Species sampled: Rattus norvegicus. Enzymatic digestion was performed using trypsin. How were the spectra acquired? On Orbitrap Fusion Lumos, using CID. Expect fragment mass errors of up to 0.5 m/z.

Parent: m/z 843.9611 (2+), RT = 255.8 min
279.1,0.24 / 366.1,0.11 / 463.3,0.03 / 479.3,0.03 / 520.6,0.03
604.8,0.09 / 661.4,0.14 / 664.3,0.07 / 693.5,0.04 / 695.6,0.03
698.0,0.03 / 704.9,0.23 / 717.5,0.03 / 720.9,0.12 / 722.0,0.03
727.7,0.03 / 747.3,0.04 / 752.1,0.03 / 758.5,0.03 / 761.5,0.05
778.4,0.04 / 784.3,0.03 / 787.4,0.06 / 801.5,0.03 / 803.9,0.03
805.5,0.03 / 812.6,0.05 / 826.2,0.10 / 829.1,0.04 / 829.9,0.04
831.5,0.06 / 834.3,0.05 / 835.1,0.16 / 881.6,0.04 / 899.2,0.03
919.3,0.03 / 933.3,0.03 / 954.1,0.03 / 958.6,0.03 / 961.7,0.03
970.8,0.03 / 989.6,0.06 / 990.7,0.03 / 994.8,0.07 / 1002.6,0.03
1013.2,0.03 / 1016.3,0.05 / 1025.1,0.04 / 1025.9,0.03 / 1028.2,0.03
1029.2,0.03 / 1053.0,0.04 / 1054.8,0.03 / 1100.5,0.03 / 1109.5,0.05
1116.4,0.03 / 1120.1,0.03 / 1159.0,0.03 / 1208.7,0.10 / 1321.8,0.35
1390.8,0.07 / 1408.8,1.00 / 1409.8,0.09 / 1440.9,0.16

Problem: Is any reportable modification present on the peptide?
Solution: Yes. Present: a TMT 6/10/11-plex tag on the N-terminus.

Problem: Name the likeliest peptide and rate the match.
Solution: (tmt)-VLELFYDVLSPY (99%)

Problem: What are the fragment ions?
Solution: 1408.8 b10, 1321.8 b9, 279.1 y2, 835.1 parent-H2O++, 366.1 y3, 1208.7 b8, 1409.8 b10 iso1, 1390.8 b10-H2O, 831.5 b5, 1109.5 b7, 693.5 y6, 479.3 y4

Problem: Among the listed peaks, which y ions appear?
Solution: y2, y3, y4 and y6.

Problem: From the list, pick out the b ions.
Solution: b5, b7, b8, b9 and b10.

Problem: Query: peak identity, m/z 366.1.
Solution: The peak at m/z 366.1 comes from y3, that is, the last 3 residues (SPY), charge 1+.

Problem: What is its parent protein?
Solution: Glutathione S-transferase kappa 1 (Gstk1, P24473), residues 7 to 18.